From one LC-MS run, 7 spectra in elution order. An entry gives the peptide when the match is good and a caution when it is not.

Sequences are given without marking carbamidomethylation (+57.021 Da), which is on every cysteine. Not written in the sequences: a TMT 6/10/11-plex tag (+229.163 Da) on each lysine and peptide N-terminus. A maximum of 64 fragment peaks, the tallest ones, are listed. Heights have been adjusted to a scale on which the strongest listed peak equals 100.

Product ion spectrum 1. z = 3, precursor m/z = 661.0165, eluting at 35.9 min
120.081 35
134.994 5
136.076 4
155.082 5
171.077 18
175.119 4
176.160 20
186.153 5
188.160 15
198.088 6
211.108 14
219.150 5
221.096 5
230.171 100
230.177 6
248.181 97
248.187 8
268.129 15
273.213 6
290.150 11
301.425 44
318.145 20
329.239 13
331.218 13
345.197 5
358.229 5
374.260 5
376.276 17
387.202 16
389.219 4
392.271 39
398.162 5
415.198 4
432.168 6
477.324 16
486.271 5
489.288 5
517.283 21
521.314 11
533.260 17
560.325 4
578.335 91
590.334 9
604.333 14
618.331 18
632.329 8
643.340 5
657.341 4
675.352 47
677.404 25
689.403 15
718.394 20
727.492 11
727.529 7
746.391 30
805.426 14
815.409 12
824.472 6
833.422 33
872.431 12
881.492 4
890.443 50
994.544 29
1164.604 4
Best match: no peptide assigned

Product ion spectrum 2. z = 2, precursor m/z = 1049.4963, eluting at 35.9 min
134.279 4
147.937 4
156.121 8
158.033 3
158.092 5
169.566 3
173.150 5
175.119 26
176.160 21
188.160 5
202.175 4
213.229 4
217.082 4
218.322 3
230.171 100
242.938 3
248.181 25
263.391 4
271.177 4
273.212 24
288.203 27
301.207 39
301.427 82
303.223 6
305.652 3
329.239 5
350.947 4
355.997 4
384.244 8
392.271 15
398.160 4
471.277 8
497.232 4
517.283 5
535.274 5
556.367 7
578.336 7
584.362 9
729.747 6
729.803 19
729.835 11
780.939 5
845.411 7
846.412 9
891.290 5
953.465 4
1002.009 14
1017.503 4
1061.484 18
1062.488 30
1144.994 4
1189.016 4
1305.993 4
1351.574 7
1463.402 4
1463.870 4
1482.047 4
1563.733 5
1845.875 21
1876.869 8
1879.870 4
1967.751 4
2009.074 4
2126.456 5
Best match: AM[+15.9949]SLVSSDSEGEQ[+0.9840]NELR
Match confidence: long shot
Close rivals: AM[+15.9949]SLVSSDSEGEQN[+0.9840]ELR, long shot
Interpreted peaks for the first candidate: 158.09 (y1-NH3), 175.12 (y1), 230.17 (cleaved tag), 271.18 (y2-NH3), 273.21 (a1), 288.20 (y2), 301.21 (b1), 384.24 (b2-CH4SO), 471.28 (b3-CH4SO), 535.27 (b3), 584.36 (b4-CH4SO), 846.41 (y7), 1017.50 (precursor-CH4SO^2), 1062.49 (y9), 1351.57 (y12), 1563.73 (y14)

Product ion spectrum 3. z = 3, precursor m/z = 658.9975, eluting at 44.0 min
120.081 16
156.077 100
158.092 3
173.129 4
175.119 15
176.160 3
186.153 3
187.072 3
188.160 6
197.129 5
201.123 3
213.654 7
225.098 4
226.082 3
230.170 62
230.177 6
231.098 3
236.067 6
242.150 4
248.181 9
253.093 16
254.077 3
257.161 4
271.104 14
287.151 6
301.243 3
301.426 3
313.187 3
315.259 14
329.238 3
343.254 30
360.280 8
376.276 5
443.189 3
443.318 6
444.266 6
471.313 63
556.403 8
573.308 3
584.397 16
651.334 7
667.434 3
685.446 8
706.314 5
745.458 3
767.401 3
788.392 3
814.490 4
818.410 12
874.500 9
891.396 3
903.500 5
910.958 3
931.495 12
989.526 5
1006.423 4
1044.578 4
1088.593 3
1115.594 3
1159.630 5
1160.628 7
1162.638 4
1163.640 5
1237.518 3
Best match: LQITEN[+0.9840]GEFRNTADH
Match confidence: toss-up
Close rivals: LQITENGEFRN[+0.9840]TADH, long shot
Interpreted peaks for the first candidate: 120.08 (F immonium), 156.08 (y1), 187.07 (int GE), 230.17 (cleaved tag), 231.10 (int TE), 242.15 (int QI), 253.09 (y2-H2O), 271.10 (y2), 315.26 (a1), 343.25 (b1), 443.19 (y4), 443.32 (a2), 471.31 (b2), 556.40 (a3), 584.40 (b3), 667.43 (b4-H2O), 685.45 (b4), 814.49 (b5)

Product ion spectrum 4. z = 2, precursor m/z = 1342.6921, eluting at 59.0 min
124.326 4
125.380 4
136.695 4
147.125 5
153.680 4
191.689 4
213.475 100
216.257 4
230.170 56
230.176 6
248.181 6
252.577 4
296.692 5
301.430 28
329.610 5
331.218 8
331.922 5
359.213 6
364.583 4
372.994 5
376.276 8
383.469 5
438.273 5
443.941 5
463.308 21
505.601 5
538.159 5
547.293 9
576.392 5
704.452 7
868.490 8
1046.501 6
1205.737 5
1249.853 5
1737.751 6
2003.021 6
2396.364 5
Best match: ETSPSSNNSSEELSSTLQLSK as its M+1 isotope
Match confidence: very likely
Explained intensity: 34%; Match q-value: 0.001
Interpreted peaks: 230.17 (cleaved tag), 331.22 (a1), 359.21 (b1), 376.28 (y1), 463.31 (y2), 547.29 (b3), 576.39 (y3), 704.45 (y4), 1046.50 (b8), 1205.74 (y9)

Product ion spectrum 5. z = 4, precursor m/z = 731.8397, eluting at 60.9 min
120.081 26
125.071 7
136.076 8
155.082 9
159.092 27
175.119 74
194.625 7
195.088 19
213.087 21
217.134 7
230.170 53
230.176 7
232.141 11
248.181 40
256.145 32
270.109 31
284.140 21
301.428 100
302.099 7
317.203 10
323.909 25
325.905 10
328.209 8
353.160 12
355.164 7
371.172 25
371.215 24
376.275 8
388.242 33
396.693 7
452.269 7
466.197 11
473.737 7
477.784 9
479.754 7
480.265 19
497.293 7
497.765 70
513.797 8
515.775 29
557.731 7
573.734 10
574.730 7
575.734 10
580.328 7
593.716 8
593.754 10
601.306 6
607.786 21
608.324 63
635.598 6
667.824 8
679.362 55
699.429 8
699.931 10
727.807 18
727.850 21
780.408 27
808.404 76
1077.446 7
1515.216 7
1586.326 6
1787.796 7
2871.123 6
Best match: SYQAEHGPDFPWSVGEDMSADGRR as its M+1 isotope
Match confidence: very likely
Explained intensity: 49%; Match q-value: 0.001
Interpreted peaks: 120.08 (F immonium), 136.08 (Y immonium), 159.09 (W immonium), 175.12 (y1), 194.63 (y3^2), 230.17 (cleaved tag), 270.11 (int GPD), 302.10 (int GED), 317.20 (b1), 353.16 (int PWS-H2O), 371.17 (int PWS), 371.22 (y3-NH3), 388.24 (y3), 396.69 (y7^2), 452.27 (a2), 480.27 (b2), 580.33 (a3), 607.79 (b9^2), 608.32 (b3), 679.36 (b4), 780.41 (a5), 808.40 (b5)

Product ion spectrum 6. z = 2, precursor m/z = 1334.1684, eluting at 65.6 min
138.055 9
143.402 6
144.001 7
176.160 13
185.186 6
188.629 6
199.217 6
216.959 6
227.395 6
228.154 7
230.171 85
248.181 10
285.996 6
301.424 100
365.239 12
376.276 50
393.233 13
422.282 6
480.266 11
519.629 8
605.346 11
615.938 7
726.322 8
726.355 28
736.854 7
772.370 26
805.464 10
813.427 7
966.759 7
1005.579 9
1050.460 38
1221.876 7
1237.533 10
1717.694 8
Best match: YSYEYDADGQLQTVSINDK
Match confidence: very likely
Explained intensity: 48%; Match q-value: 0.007
Interpreted peaks: 230.17 (cleaved tag), 365.24 (a1), 376.28 (y1), 393.23 (b1), 480.27 (b2), 605.35 (y3), 772.37 (b4), 805.46 (y5), 1005.58 (y7), 1050.46 (b6)

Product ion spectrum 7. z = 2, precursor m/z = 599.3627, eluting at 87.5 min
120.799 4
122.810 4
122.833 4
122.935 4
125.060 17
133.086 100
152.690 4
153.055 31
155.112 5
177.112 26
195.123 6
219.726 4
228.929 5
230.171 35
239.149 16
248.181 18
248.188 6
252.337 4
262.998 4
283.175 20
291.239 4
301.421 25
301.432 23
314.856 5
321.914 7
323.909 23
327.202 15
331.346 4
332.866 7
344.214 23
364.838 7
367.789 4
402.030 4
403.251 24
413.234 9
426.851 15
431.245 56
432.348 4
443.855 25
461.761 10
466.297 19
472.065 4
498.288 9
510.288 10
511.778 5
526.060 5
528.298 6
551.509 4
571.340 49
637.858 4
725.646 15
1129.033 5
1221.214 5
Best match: no peptide assigned

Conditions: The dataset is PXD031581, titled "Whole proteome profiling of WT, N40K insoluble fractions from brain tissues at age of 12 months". Organism of origin: Mus musculus. Conditions of this sample: run type: fraction series; material: hippocampus; time: 12 months of age; extract: RIPA-insoluble fraction (8 M urea, 2% SDS); tmt mix: wild type and N40K transgenic; fraction: 35. The digesting enzyme was trypsin. Data were collected with HCD fragmentation on Q Exactive HF.